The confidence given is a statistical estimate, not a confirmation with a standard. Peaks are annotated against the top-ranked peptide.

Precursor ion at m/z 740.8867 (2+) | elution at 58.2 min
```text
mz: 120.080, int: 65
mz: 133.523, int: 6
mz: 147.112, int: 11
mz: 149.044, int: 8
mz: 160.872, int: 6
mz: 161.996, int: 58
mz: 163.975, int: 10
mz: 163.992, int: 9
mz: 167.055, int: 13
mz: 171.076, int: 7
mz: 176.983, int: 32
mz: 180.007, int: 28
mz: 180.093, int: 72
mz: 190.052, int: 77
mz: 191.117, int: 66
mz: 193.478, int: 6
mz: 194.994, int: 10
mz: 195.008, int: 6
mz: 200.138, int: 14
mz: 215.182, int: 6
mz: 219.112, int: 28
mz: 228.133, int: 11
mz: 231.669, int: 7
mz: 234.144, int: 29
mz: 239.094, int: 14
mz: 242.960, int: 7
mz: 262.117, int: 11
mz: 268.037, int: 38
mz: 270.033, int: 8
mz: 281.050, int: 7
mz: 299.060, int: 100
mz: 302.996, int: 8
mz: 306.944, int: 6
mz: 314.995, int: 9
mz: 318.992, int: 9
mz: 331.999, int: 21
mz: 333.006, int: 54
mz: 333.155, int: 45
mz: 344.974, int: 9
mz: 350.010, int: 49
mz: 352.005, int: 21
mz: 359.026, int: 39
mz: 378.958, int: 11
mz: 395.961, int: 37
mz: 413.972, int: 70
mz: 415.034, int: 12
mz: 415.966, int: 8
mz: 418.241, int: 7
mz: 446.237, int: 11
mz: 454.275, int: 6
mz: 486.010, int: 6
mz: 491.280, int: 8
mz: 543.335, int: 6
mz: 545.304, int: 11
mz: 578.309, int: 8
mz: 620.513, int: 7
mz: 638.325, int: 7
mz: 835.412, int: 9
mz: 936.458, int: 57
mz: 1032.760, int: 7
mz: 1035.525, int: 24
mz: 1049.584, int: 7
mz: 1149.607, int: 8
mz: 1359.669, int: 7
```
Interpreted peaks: y1 147.11; y2 234.14; y5 491.28; y6 578.31; y8 835.41; y9 936.46; y10 1035.53; b2 219.11; b3 333.16; b4 446.24; b5 545.30; a2 191.12; a4 418.24; immonium F 120.08
Interpretation: AFNLVTEQSTGVSK
Confidence: 0.99
PTMs: none
Molecular formula: C64H105N17O23
Mass error: +1.3 ppm
Bond coverage: 9 of 13
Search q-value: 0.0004
Protein: Splicing factor U2AF subunit (bma-uaf-1, A0A0J9Y9I9)
Residues: 324-337
Observed mass: 1479.759 Da
Order taken from the database: A1-F2, E7-Q8, T10-V12

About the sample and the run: Sample origin: Brugia malayi. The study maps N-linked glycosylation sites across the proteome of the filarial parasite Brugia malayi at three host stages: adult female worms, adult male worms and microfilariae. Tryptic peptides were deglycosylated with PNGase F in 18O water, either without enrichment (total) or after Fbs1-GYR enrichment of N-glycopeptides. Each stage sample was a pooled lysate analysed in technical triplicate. Conditions of this sample: material: whole worms; time: adult female; treatment: PNGase F deglycosylation in 18O water; extract: total tryptic peptides (no enrichment). For digestion, trypsin was used. The instrument in this experiment was Q Exactive; ions were fragmented by HCD.